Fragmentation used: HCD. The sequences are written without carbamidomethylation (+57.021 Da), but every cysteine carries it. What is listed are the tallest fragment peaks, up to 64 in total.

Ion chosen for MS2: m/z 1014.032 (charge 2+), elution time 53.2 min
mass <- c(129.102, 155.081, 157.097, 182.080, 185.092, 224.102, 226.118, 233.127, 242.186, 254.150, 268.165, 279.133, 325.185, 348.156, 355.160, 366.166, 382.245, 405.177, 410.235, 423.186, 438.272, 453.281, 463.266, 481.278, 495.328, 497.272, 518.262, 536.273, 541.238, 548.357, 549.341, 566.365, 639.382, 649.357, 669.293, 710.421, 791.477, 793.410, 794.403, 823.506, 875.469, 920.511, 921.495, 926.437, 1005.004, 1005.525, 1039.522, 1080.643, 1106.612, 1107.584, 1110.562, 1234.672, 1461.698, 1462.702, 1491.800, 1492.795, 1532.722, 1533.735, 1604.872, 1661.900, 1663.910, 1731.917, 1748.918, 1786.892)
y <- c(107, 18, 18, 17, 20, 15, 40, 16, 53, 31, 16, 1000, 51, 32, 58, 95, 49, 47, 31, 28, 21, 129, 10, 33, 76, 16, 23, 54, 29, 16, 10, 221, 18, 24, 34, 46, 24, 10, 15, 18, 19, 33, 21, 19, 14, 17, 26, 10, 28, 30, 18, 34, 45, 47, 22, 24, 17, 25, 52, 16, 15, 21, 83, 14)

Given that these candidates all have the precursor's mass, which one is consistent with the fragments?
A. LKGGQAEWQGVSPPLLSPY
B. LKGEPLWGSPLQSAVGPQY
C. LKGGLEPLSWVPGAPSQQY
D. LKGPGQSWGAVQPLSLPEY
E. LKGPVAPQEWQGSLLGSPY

E fits best.

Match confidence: confident, 99%
Peaks accounted for: 182.080 [y(1) +Y], 279.133 [y(2) +P], 366.166 [y(3) +S], 423.186 [y(4) +G], 536.273 [y(5) +L], 649.357 [y(6) +L], 793.410 [y(8) +GS], 1461.698 [y(13)], 1532.722 [y(14) +A], 242.186 [b(2) +LK], 495.328 [b(5) +GPV], 566.365 [b(6) +A], 791.477 [b(8) +PQ], 920.511 [b(9) +E], 1106.612 [b(10) +W], 1234.672 [b(11) +Q], 1491.800 [b(14) +GSL], 1604.872 [b(15) +L], 1661.900 [b(16) +G], 1748.918 [b(17) +S], 348.156 [y(3)-H2O], 405.177 [y(4)-H2O], 518.262 [y(5)-H2O], 548.357 [b(6)-H2O], 549.341 [b(6)-NH3], 1731.917 [b(17)-NH3], 1005.525 [parent-NH3²⁺], 155.081 [internal GP], 157.097 [internal SP-CO], 185.092 [internal SP], 226.118 [internal PQ], 254.150 [internal GPV], 268.165 [internal PVA], 325.185 [internal GPVA], 355.160 [internal PQE], 382.245 [internal KGPV], 541.238 [internal PQEW], 1462.702 [y(13)+i], 1492.795 [b(14)+i], 1533.735 [y(14)+i]